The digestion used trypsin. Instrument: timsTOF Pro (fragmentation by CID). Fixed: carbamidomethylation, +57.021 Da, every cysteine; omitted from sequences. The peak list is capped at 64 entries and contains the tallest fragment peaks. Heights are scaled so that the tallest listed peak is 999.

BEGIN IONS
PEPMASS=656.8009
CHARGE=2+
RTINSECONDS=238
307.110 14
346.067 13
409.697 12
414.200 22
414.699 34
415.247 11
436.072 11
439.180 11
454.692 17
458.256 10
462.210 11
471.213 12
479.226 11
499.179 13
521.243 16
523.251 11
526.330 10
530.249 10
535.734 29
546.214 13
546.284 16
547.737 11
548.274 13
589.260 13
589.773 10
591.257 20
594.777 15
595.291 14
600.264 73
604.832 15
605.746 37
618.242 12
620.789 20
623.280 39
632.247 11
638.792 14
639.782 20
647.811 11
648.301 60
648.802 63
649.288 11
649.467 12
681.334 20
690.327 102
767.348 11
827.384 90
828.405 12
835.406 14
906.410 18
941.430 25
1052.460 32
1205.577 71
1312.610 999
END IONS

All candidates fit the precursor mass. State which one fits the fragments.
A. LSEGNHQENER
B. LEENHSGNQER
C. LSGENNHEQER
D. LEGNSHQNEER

B - LEENHSGNQER. Matched fragment ions of the b and y series: 1 for A, 7 for B, 1 for C and 3 for D.

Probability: 99%
Fragment ions: y6 690.327 | y7 827.384 | y10(2+) 600.264 | p-17(2+)+i 648.802 | p-17(2+) 648.301 | b5 623.280 | y9-18 1052.460 | y9(2+) 535.734 | y8 941.430 | y7(2+) 414.200 | y10-18(2+) 591.257 | a5 595.291 | y8(2+) 471.213 | y8-18(2+) 462.210 | b7 767.348 | p-18(2+) 647.811